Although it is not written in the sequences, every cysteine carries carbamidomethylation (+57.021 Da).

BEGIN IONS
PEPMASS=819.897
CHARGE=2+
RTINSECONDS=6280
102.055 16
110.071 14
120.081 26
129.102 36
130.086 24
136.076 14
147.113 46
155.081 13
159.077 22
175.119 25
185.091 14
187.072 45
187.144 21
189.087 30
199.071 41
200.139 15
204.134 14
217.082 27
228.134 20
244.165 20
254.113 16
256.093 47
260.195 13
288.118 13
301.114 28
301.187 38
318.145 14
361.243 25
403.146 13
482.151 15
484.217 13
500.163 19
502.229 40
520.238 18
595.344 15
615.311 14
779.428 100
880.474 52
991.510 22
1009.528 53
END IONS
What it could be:
- DTGENLETPSSFTIK (0.99)
Mods: none
Share of listed intensity explained: 74%
Backbone bonds with an ion: 9 of 14
From protein: Cadherin-5 (CDH5, P33151)
Species: Homo sapiens
Residues the ladder does not order: D1-T2, G3-E4, N5-L6, P9-S10, S11-F12
Annotation: 102.055 = immonium E, 120.081 = immonium F, 129.102 = y1-H2O, 130.086 = y1-NH3, 147.113 = y1, 159.077 = int(TG), 185.091 = int(PS), 187.072 = int(GE), 189.087 = a2, 199.071 = b2-H2O, 200.139 = int(NL-CO), 217.082 = b2, 228.134 = int(NL), 256.093 = b3-H2O, 260.195 = y2, 288.118 = int(TGE), 301.114 = int(GEN), 361.243 = y3, 403.146 = b4, 500.163 = b5-NH3, 520.238 = int(PSSFT), 595.344 = y5, 779.428 = y7, 880.474 = y8, 991.510 = y9-H2O, 1009.528 = y9

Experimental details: Sample source (organism): Homo sapiens. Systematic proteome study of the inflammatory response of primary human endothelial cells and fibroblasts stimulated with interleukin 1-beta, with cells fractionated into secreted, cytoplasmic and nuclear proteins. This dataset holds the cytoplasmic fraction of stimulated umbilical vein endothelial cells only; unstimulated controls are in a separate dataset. The sample: strain: HUVEC (primary human umbilical vein endothelial cells); material: endothelial cells; treatment: interleukin 1-beta; extract: cytoplasmic fraction; method: Q Exactive, data-dependent acquisition, label-free. Proteolysis: trypsin. MS/MS fragmentation: HCD.